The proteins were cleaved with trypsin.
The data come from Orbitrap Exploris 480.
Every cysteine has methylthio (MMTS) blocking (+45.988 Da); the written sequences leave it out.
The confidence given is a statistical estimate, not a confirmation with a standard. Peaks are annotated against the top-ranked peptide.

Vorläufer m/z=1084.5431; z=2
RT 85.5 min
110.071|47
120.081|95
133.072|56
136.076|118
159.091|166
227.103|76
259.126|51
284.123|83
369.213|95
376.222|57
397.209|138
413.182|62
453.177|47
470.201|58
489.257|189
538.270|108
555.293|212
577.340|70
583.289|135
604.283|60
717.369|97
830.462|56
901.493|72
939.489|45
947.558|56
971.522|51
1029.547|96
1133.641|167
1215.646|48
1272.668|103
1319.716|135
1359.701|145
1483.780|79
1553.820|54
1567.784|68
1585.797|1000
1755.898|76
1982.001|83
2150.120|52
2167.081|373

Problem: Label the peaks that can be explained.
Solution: 159.091 is imm. W; 227.103 is int PE; 284.123 is int PEG; 397.209 is int PEGL; 413.182 is b3; 470.201 is b4; 489.257 is y3; 555.293 is a5; 583.289 is b5; 604.283 is y4; 717.369 is y5; 901.493 is y7; 1029.547 is y8; 1215.646 is y10; 1272.668 is y11; 1359.701 is y12; 1567.784 is y14-H2O; 1585.797 is y14; 1755.898 is y16; 1982.001 is y18

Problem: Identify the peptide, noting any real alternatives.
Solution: WPEGLPESGSVQAILDWQR (99%)

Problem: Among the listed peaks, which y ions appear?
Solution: y3, y4, y5, y7, y8, y10, y11, y12, y14, y16 and y18.

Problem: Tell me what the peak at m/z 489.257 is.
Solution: Peak m/z 489.257 -> y3: the last 3 residues (WQR), charge 1+.

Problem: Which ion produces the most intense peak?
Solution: m/z 1585.797 corresponds to y14, i.e. the last 14 residues (PESGSVQAILDWQR), charge 1+.

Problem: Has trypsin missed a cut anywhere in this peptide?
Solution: There are none.